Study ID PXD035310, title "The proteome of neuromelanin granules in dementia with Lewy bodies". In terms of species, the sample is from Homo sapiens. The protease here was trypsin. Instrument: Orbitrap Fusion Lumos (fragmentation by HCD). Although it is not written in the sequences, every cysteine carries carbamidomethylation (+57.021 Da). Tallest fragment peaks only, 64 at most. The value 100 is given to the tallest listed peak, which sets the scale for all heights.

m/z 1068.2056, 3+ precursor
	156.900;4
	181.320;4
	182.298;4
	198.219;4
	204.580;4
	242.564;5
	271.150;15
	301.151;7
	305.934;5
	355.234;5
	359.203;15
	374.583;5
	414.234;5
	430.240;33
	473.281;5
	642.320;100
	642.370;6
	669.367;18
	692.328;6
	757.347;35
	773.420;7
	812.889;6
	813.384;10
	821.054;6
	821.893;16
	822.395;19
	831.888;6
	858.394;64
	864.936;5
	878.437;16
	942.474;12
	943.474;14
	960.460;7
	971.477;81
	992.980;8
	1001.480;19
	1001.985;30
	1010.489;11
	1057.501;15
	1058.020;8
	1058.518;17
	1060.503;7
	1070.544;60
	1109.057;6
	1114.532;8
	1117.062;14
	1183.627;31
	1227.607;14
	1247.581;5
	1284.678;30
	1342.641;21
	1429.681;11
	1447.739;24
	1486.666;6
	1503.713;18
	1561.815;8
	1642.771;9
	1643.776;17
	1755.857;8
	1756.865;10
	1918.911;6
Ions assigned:
642.320 → y6
971.477 → y9
858.394 → y8
1070.544 → y10
757.347 → y7
430.240 → y4
1183.627 → y11
1284.678 → y12
1001.985 → b18-NH3^2
1447.739 → y13
1342.641 → b12
822.395 → b15^2 13C
1001.480 → b18-H2O^2
669.367 → b6
1643.776 → b15 13C
1058.518 → b19-NH3^2
821.893 → b15^2
878.437 → b16^2
271.150 → b2
359.203 → y3
1057.501 → b9
1227.607 → b11
943.474 → b8 13C
942.474 → b8
1010.489 → b18^2
813.384 → b15-NH3^2
1756.865 → b16 13C
1642.771 → b15
1114.532 → b10
1755.857 → b16
1058.020 → b19-H2O^2
301.151 → SGK[+27.9949] internal
1918.911 → b17
812.889 → b15-H2O^2
414.234 → SGK[+27.9949]L internal
ID: NRPTSISWDGLDSGK[+27.9949]LYTLVLTDPDAPSR
Estimated confidence: high, 90%
Modifications: formylation on K15; Theoretical neutral mass: 3201.5942 Da; Error: +0.2 ppm; Share of listed intensity explained: 82%; Bonds covered: 18 of 28; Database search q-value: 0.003; Species: Homo sapiens; Precursor neutral mass: 3201.595 Da; Residues whose order the peaks leave open: N1-R2, P3-I6, S7-W8, S13-K15, P24-D25, P27-R29